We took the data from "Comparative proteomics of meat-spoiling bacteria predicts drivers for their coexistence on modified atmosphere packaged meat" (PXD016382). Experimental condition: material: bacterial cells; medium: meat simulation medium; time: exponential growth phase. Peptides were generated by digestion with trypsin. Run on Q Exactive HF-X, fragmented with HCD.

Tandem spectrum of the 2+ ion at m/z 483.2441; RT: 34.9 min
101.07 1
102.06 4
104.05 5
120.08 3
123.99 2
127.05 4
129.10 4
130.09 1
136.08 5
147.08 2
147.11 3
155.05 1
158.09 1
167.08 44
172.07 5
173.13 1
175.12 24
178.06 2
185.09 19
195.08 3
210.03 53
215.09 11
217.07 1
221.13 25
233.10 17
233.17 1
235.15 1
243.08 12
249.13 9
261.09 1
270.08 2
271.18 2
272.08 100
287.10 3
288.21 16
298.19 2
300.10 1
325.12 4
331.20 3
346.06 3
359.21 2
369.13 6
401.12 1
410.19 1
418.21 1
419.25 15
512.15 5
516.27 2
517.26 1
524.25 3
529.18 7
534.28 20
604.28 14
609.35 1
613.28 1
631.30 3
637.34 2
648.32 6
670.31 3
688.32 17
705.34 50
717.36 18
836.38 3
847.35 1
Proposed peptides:
* TFLGENER (almost certain)
Monoisotopic mass: 964.4614 Da; Intensity explained: 17%; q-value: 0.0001; Source protein: Lipid II isoglutaminyl synthase (glutamine-hydrolyzing) subunit GatD (gatD, A0AB35G1G4); Residues the ladder does not order: T1-F2, G4-E5, N6-E7
Ions assigned:
- 221.13: a2
- 175.12: y1
- 717.36: y6
- 604.28: y5
- 249.13: b2
- 102.06: immonium E
- 120.08: immonium F
- 158.09: y1-NH3
- 418.21: y3
Probable second peptide in the scan: EMGNDMIR/2 at m/z 483.22, with b2 261.09, y2 288.21, y3 419.25, y4 534.28, y5 648.32, y6 705.34, y7 836.38